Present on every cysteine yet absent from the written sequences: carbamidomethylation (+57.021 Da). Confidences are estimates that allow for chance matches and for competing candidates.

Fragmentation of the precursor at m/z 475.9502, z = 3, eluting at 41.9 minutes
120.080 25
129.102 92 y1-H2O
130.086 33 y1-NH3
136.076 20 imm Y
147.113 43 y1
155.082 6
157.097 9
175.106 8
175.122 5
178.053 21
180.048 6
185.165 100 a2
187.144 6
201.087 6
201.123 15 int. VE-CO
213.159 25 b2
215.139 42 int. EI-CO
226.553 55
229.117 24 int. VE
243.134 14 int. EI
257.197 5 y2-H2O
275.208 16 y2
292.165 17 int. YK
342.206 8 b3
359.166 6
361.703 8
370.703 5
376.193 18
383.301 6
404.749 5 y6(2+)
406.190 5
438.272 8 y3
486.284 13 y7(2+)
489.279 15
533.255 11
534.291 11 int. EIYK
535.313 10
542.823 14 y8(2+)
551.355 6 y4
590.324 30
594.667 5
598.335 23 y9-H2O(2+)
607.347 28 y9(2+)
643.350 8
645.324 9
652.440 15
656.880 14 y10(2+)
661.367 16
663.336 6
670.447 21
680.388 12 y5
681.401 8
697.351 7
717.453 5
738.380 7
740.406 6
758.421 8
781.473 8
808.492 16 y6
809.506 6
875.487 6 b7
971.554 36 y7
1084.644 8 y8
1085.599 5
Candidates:
* LVEIYKEIYKK, almost certain, 99%
Molecular formula: C69H112N14O18; Calculated monoisotopic mass: 1424.8279 Da; Matched intensity: 62%; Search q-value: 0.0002; From protein: Pyruvate, phosphate dikinase (SAMN02745226_00613, A0A1M7S7Q3); Residues: 184-194; Species: Fervidobacterium gondwanense; Precursor neutral mass: 1424.829 Da; Residues whose order the peaks leave open: none

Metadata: Sample organism: Fervidobacterium gondwanense DSM 13020. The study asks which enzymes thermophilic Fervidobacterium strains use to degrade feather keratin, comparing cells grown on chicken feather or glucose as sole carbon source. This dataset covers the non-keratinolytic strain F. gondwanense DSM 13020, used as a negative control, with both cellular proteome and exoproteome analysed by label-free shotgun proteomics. Experimental condition: strain: DSM 13020; genome: CP126501. The protein sample was treated with trypsin for digestion. For these measurements the instrument was Orbitrap Exploris 480.